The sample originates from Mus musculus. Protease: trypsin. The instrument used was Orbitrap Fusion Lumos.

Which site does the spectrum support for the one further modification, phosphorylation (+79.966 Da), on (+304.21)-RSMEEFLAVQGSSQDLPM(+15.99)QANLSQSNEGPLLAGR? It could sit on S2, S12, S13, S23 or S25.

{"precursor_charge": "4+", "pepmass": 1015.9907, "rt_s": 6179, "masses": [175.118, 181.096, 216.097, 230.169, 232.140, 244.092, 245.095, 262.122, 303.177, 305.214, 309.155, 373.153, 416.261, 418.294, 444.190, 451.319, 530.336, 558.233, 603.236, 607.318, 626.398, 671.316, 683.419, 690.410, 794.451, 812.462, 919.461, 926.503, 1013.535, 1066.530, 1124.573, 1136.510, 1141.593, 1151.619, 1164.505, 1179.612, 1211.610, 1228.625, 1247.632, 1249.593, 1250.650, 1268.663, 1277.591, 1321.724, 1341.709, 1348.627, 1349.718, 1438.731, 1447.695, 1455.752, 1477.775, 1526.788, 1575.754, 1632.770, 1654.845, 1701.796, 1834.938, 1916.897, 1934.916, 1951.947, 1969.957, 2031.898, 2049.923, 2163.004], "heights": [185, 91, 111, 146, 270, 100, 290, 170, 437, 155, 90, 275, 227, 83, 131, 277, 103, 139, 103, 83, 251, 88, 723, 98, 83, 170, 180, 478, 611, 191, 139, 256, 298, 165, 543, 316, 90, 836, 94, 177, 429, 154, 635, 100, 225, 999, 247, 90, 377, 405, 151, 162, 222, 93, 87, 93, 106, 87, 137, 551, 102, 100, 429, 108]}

The peptide is (+304.21)-RS(+79.97)MEEFLAVQGSSQDLPM(+15.99)QANLSQSNEGPLLAGR, with the modification on S2. Ion(s) b6 at 1164.505, b7 at 1277.591 and b8 at 1348.627: match for S2, no match for S12. The ions b6 at 1164.505, b7 at 1277.591 and b8 at 1348.627 fit S2 and not S13. Placement on S2 fits y12 at 1228.625, b7 at 1277.591 and b8 at 1348.627; placement on S23 does not.

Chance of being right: 99%
Peak identities:
- 175.118: y1
- 216.097: int SQ
- 232.140: y2
- 244.092: int QD
- 245.095: int PM(+15.99)
- 303.177: y3
- 305.214: intact tag
- 373.153: int PM(+15.99)Q
- 416.261: y4
- 444.190: int PM(+15.99)QA
- 530.336: b2-H3PO4
- 558.233: int PM(+15.99)QAN
- 626.398: y6
- 671.316: int PM(+15.99)QANL
- 683.419: y7
- 794.451: y8-H2O
- 812.462: y8
- 919.461: b5-H3PO4
- 926.503: y9
- 1013.535: y10
- 1066.530: b6-H3PO4
- 1124.573: y11-NH3
- 1136.510: a6
- 1141.593: y11
- 1164.505: b6
- 1179.612: b7-H3PO4
- 1228.625: y12
- 1249.593: a7
- 1250.650: b8-H3PO4
- 1277.591: b7
- 1341.709: y13
- 1348.627: b8
- 1349.718: b9-H3PO4
- 1438.731: y14-NH3
- 1447.695: b9
- 1455.752: y14
- 1477.775: b10-H3PO4
- 1526.788: y15
- 1575.754: b10
- 1632.770: b11
- 1654.845: y16
- 1701.796: b12-H2O
- 1834.938: y18-CH4SO
- 1916.897: b14-H2O
- 1951.947: b15-H3PO4
- 2031.898: b15-H2O
- 2049.923: b15
- 2163.004: b16